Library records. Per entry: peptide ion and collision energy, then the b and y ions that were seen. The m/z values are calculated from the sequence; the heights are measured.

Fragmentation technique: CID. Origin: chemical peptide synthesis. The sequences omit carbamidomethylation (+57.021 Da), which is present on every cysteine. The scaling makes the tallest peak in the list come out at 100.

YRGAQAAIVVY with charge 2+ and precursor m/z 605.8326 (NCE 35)
182.081: 2 [y(1)]
281.150: 15 [y(2)]
359.685: 3 [b(7)^2+]
380.218: 7 [y(3)]
416.227: 8 [b(8)^2+]
465.761: 81 [b(9)^2+]
493.302: 3 [y(4)]
515.296: 100 [b(10)^2+]
576.289: 2 [b(5)]
647.326: 2 [b(6)]
718.363: 5 [b(7)]
831.447: 24 [b(8)]
930.516: 37 [b(9)]
1029.584: 5 [b(10)]

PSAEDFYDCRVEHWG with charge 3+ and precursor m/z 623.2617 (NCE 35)
185.092: 2 [b(2)]
200.092: 1 [y(3)^2+]
256.129: 1 [b(3)]
262.119: 9 [y(2)]
385.172: 4 [b(4)]
399.178: 6 [y(3)]
472.214: 66 [y(7)^2+]
500.199: 11 [b(5)]
528.220: 6 [y(4)]
529.727: 12 [y(8)^2+]
611.259: 7 [y(9)^2+]
647.267: 7 [b(6)]
670.782: 4 [b(11)^2+]
684.793: 34 [y(10)^2+]
735.304: 11 [b(12)^2+]
742.307: 26 [y(11)^2+]
783.390: 2 [y(6)]
803.833: 100 [b(13)^2+]
806.828: 24 [y(12)^2+]
810.330: 4 [b(7)]
842.346: 93 [y(13)^2+]
885.862: 92 [y(14)^2+]
925.357: 24 [b(8)]
943.420: 9 [y(7)]
1058.447: 7 [y(8)]
1469.600: 1 [b(12)]

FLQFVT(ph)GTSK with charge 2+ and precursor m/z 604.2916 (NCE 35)
234.145: 11 [y(2)]
261.160: 38 [b(2)]
335.193: 4 [y(3)]
389.218: 37 [b(3)]
392.214: 29 [y(4)]
474.215: 50 [y(8)^2+]
530.757: 8 [y(9)^2+]
536.287: 26 [b(4)]
573.228: 43 [y(5)]
635.355: 16 [b(5)]
672.296: 46 [y(6)]
816.369: 2 [b(6)]
819.365: 100 [y(7)]
873.391: 3 [b(7)]
947.423: 20 [y(8)]
974.438: 2 [b(8)]
1060.507: 3 [y(9)]
1061.470: 4 [b(9)]

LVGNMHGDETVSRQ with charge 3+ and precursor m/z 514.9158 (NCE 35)
213.160: 5 [b(2)]
390.210: 4 [y(3)]
477.211: 2 [b(9)^2+]
489.278: 3 [y(4)]
527.735: 1 [b(10)^2+]
577.269: 2 [b(11)^2+]
590.326: 1 [y(5)]
637.283: 1 [y(11)^2+]
652.324: 2 [b(6)]
665.794: 100 [y(12)^2+]
698.836: 5 [b(13)^2+]
715.328: 8 [y(13)^2+]

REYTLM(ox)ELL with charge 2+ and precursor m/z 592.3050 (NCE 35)
245.186: 5 [y(2)]
374.229: 3 [y(3)]
405.694: 2 [b(6)^2+]
449.214: 2 [b(3)]
470.216: 34 [b(7)^2+]
521.264: 4 [y(4)]
526.758: 100 [b(8)^2+]
634.348: 1 [y(5)]
663.346: 6 [b(5)]
810.381: 7 [b(6)]
939.424: 25 [b(7)]
1052.508: 6 [b(8)]